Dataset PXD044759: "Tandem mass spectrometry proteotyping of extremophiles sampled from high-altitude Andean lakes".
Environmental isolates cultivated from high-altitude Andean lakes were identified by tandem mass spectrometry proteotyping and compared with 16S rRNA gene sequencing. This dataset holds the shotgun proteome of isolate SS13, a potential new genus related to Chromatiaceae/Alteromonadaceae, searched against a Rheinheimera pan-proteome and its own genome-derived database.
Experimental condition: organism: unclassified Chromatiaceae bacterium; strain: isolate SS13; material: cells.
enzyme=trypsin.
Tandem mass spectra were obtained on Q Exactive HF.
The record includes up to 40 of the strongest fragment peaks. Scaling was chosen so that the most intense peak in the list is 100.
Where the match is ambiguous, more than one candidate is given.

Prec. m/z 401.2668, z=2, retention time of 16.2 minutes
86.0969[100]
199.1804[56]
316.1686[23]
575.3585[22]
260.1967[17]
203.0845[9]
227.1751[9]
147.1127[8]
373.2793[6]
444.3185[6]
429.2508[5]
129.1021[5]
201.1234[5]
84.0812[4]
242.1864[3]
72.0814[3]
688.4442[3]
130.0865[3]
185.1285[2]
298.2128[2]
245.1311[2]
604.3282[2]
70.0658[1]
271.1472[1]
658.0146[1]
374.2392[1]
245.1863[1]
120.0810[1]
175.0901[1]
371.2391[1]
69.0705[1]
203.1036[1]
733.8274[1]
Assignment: LIMAILK
Match confidence: 50%
Runners-up: LIMAIIK [50%]
Mass alone cannot separate the I and L versions.
Neutral mass: 800.519 Da
Ions assigned for the leading candidate: 147.11: y1 +K, 260.20: y2 +L, 373.28: y3 +I, 444.32: y4 +A, 575.36: y5 +M, 688.44: y6 +I, 227.18: b2 +LI, 429.25: b4 +MA, 129.10: y1-H2O, 130.09: y1-NH3, 242.19: y2-H2O, 199.18: a2, 175.09: int MA-CO, 185.13: int AI, 203.08: int MA, 245.13: int IM, 298.21: int AIL, 316.17: int IMA, 84.08: imm(K-NH3), 86.10: imm(L/I)